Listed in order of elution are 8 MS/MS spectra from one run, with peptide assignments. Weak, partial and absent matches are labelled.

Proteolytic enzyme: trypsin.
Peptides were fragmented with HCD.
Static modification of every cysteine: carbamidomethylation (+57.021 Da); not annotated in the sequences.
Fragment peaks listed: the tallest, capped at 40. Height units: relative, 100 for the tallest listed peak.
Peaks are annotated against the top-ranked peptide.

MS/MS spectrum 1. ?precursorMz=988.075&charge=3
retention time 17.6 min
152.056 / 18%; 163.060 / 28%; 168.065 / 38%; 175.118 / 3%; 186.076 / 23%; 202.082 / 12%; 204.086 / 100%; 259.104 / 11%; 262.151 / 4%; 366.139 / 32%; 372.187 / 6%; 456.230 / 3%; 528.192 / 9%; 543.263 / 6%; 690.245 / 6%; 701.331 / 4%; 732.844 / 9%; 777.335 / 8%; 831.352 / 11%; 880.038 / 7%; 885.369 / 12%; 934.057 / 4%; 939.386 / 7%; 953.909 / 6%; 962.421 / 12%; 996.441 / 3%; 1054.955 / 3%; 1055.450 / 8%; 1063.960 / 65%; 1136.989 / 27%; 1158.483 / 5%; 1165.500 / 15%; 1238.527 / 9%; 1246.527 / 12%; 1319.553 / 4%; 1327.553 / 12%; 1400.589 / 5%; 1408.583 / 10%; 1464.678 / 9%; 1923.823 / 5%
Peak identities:
y1+: 175.118
y2+: 262.151
y4+: 456.230
y5+: 543.263
y7+: 701.331
b2+: 202.082
b3+: 259.104
b4+: 372.187
HexNAc-2H2O oxonium: 168.065
HexNAc-H2O oxonium: 186.076
HexNAc oxonium: 204.086
HexHexNAc oxonium: 366.139
Hex2HexNAc oxonium: 528.192
Y2+++: 777.335
Y3+++: 831.352
Y4+++: 885.369
Y5+++: 939.386
Y0++: 962.421
Y1++: 1063.960
Y1+Fuc++: 1136.989
Y2++: 1165.500
Y2+Fuc++: 1238.527
Y3++: 1246.527
Y4++: 1327.553
Y5++: 1408.583
Y0+: 1923.823
Sequences that fit:
1) NSGLYTCQAN[Glycan:HexNAc2Hex3Fuc1]NSASGHSR [fairly confident]
Modified residues: an N-glycan of composition HexNAc2Hex3Fuc1 on N10; Calculated monoisotopic mass: 2961.2041 Da; Neutral mass: 2961.203 Da; Order not shown by the fragments: N1-S2, Y5-N11, S12-A13, G15-H16

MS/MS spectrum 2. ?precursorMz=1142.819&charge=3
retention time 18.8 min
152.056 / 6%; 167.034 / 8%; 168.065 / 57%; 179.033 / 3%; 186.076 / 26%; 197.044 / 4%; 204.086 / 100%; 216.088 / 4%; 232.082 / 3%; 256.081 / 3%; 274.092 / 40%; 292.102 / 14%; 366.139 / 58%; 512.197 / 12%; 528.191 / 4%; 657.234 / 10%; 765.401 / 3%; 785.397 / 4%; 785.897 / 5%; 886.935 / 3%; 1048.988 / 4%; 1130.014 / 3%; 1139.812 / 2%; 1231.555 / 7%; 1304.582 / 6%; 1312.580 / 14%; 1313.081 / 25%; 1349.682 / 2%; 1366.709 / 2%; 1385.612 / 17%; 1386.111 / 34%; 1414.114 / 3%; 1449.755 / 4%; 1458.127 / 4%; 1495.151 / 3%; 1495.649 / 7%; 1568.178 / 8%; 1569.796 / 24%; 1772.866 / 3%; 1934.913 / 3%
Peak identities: -
Sequences that fit: unidentified
Neutral mass: 3425.435 Da

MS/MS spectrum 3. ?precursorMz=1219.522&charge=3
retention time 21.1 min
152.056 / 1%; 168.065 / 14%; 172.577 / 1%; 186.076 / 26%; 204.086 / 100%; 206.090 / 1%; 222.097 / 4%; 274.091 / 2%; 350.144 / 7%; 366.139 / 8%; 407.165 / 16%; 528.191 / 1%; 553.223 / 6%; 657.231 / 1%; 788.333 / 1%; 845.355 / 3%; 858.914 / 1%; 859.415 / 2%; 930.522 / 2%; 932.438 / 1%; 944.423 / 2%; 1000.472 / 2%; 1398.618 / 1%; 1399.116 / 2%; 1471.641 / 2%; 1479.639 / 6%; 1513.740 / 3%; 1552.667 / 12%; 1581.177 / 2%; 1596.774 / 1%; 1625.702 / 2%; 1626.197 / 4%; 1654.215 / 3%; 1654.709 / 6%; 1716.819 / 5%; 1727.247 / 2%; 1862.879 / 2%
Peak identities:
y7+: 788.333
y8+: 845.355
y9+: 944.423
HexNAc-2H2O oxonium: 168.065
HexNAc-H2O oxonium: 186.076
HexNAc oxonium: 204.086
HexHexNAc oxonium: 366.139
Hex2HexNAc oxonium: 528.191
Y1++: 858.914
Y0+: 1513.740
Y1+: 1716.819
Y1+Fuc+: 1862.879
Y1++ isotope: 859.415
Sequences that fit:
1) NITQIVGHSGCEAK plus an N-glycan near 2143 Da; its composition is open [fairly confident]
Neutral mass: 3655.544 Da

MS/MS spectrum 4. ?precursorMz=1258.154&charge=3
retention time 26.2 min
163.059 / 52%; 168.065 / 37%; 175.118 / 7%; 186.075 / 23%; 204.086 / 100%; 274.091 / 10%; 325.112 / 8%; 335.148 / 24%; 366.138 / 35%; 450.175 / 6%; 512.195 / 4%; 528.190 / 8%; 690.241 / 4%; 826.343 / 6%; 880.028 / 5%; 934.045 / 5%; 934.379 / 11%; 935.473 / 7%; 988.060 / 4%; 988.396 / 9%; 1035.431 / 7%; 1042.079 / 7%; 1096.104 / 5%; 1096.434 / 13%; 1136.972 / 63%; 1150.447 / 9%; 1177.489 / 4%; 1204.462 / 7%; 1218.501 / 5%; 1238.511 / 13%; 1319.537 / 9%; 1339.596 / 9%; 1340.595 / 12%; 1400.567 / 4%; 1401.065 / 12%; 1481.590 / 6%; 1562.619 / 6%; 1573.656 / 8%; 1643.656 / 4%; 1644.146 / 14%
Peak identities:
y1+: 175.118
y2+: 335.148
y3+: 450.175
y13+: 1573.656
y11-NH3+: 1339.596
HexNAc-2H2O oxonium: 168.065
HexNAc-H2O oxonium: 186.075
HexNAc oxonium: 204.086
HexHexNAc oxonium: 366.138
Hex2HexNAc oxonium: 528.190
Y3+++: 880.028
Y4+++: 934.045
Y5+++: 988.060
Y0++: 1035.431
Y1++: 1136.972
Y2++: 1238.511
Y3++: 1319.537
Y4++: 1400.567
Y5++: 1481.590
Y4+++ isotope: 934.379
Y5+++ isotope: 988.396
y11-NH3+ isotope: 1340.595
Y4++ isotope: 1401.065
Sequences that fit:
1) GNSTHGCSSEETFLIDCR plus an N-glycan near 1703 Da; its composition is open [fairly confident]
Neutral mass: 3771.440 Da

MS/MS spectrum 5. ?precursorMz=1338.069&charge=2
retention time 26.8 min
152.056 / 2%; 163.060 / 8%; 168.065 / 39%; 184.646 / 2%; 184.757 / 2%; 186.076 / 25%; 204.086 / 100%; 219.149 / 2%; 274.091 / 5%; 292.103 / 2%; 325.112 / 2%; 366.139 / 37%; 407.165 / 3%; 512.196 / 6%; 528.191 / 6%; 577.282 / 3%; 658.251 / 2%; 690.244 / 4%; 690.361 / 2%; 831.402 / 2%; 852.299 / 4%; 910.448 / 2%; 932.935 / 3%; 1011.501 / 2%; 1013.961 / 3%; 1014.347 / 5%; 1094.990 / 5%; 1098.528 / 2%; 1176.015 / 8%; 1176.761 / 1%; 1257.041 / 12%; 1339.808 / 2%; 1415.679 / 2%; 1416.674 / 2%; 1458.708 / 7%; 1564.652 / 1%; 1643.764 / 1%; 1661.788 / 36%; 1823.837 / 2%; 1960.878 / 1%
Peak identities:
y5+: 577.282
y6+: 690.361
y8+: 910.448
y9+: 1011.501
y10+: 1098.528
a2+: 219.149
HexNAc-2H2O oxonium: 168.065
HexNAc-H2O oxonium: 186.076
HexNAc oxonium: 204.086
HexHexNAc oxonium: 366.139
Hex2HexNAc oxonium: 528.191
Y1++: 831.402
Y2++: 932.935
Y3++: 1013.961
Y4++: 1094.990
Y5++: 1176.015
Y0+: 1458.708
Y1+: 1661.788
Sequences that fit:
1) FVNSTGYLTEAEK plus an N-glycan near 1216 Da; its composition is open [fairly confident]
Neutral mass: 2674.123 Da

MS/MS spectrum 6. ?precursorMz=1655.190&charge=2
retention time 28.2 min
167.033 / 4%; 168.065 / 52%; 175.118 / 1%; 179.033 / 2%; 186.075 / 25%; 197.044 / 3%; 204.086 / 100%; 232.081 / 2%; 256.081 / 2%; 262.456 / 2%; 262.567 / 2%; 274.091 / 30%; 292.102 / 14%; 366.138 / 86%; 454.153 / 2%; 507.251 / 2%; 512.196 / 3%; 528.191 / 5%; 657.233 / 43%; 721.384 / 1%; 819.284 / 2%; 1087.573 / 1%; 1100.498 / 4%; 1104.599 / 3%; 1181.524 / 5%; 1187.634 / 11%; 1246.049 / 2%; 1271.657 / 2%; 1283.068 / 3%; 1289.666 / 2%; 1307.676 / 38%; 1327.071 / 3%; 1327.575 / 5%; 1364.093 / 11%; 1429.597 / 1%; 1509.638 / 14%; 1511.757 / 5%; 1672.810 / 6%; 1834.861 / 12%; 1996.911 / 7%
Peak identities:
y1+: 175.118
y5+: 507.251
y7+: 721.384
HexNAc-2H2O oxonium: 168.065
HexNAc-H2O oxonium: 186.075
HexNAc oxonium: 204.086
NeuAc-H2O oxonium: 274.091
NeuAc oxonium: 292.102
HexHexNAc oxonium: 366.138
Hex2HexNAc oxonium: 528.191
HexHexNAcNeuAc oxonium: 657.233
Y0+: 1104.599
Y1+: 1307.676
Y3+: 1672.810
Y4+: 1834.861
Y5+: 1996.911
Sequences that fit:
1) GLNVTLSSTGR carrying about 2205 Da of N-glycan of unsettled composition [fairly confident]
Neutral mass: 3308.365 Da

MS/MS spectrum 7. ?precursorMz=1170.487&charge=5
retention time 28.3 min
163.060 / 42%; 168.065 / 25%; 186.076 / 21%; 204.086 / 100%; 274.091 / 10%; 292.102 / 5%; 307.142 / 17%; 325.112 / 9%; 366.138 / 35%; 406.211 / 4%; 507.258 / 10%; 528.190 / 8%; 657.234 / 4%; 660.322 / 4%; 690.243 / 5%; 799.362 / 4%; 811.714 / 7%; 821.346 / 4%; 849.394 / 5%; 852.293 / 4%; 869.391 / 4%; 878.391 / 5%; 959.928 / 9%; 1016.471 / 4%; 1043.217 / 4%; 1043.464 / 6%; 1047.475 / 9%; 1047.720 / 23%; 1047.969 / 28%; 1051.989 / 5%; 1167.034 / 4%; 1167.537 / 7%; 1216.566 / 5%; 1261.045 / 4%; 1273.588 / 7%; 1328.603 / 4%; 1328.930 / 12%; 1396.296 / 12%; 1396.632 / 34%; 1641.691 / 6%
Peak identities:
y2+: 307.142
y3+: 406.211
y4+: 507.258
b5+: 660.322
b13++: 799.362
b15++: 878.391
b16++: 959.928
b17++: 1016.471
b18++: 1051.989
b20++: 1167.034
b21++: 1216.566
b22++: 1273.588
b22+++: 849.394
b15-H2O++: 869.391
HexNAc-2H2O oxonium: 168.065
HexNAc-H2O oxonium: 186.076
HexNAc oxonium: 204.086
HexHexNAc oxonium: 366.138
Hex2HexNAc oxonium: 528.190
Y1++++: 1047.475
Y0+++: 1328.603
Y1+++: 1396.296
Y1++++ isotope: 1047.720
Y1++++ 2nd isotope: 1047.969
b20++ isotope: 1167.537
Y0+++ isotope: 1328.930
Y1+++ isotope: 1396.632
Sequences that fit:
1) RCSQKPVTHCVEDGTYLATEVNPADTCCNITVCK, glycosylated (about 1865 Da of glycan, composition uncertain) [fairly confident]
Neutral mass: 5847.399 Da

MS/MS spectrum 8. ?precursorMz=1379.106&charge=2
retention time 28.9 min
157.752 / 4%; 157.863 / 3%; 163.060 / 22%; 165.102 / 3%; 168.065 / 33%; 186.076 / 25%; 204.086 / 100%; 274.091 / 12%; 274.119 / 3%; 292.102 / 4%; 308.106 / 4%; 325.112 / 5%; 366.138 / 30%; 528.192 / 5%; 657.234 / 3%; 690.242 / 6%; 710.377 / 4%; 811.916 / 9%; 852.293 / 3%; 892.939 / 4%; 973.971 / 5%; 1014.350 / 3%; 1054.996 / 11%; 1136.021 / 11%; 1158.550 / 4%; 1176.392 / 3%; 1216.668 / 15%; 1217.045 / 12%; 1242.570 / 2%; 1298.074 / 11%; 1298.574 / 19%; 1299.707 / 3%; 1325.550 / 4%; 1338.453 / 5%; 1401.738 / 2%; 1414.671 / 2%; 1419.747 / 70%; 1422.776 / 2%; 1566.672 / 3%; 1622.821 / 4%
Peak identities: -
Sequences that fit: no reliable match
Neutral mass: 2756.197 Da